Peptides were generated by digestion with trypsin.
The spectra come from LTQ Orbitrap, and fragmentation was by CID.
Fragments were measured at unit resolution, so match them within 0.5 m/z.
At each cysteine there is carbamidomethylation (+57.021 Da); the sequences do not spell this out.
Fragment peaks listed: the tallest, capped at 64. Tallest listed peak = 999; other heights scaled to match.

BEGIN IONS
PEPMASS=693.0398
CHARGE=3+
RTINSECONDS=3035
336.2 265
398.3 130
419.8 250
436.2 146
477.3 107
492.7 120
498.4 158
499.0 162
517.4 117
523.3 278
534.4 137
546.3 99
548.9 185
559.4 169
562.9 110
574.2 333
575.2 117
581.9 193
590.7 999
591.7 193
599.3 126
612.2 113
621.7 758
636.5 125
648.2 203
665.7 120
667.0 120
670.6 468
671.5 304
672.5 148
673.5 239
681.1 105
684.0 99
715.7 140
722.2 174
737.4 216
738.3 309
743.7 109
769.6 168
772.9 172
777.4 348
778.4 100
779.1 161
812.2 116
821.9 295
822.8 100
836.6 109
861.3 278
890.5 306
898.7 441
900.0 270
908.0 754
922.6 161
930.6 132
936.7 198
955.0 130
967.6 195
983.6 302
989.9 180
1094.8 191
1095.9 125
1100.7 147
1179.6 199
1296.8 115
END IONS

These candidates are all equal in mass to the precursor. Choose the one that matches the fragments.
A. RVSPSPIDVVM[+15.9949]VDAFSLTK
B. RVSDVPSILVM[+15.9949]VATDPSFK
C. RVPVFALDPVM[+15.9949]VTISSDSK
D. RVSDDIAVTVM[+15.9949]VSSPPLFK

Candidate C: RVPVFALDPVM[+15.9949]VTISSDSK. Totals of matched b and y ions: 4 for A, 2 for B, 20 for C and 0 for D.

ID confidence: 99%
Interpreted peaks: 436.2 y4, 523.3 y5, 636.5 y6, 737.4 y7, 836.6 y8, 983.6 y9, 1179.6 y11, 590.7 y11++, 648.2 y12++, 898.7 b8, 498.4 b9++, 1094.8 b10, 621.7 b11++, 922.6 b17++, 670.6 b6 or b12++, 1095.9 b10 13C